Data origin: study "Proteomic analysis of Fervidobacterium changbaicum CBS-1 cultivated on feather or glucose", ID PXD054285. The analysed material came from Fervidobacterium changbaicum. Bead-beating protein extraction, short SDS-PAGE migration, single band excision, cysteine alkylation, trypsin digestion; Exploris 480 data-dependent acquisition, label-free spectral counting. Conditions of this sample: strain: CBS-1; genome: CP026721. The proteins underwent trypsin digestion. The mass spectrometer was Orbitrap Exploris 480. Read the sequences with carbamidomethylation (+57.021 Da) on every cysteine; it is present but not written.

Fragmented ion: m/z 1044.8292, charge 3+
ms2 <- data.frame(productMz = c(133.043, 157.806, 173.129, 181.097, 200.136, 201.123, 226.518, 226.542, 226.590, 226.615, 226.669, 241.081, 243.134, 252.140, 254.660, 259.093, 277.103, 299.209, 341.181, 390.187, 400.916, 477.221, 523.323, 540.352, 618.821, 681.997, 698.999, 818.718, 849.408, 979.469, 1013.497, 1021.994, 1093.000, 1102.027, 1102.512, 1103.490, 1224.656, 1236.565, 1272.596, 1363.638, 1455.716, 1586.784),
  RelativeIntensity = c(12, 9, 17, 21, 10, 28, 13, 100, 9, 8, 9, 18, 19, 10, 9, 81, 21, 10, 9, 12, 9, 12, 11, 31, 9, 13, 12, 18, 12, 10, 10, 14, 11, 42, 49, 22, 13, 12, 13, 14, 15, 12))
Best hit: AKVLQPETDLECAKDAADSCPTAAISIEE
How sure: high
Modified residues: only the fixed ones | Calculated mass: 3131.4639 Da | Intensity explained: 37% | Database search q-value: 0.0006 | Source protein: Ferredoxin (CBS1_07995, A0ABX5QT23) | Taxon: Fervidobacterium changbaicum
Interpreted peaks:
* 259.093 = y2-H2O
* 540.352 = b5
* 277.103 = y2
* 1455.716 = b13
* 1021.994 = b19++
* 1363.638 = b26-NH3++
* 1224.656 = b11
* 1236.565 = b23++
* 133.043 = immonium C(cam)
* 477.221 = y4
* 390.187 = y3
* 1093.000 = b20-H2O++
* 523.323 = b5-NH3
* 299.209 = b3
* 200.136 = b2
* 341.181 = int(PTAA)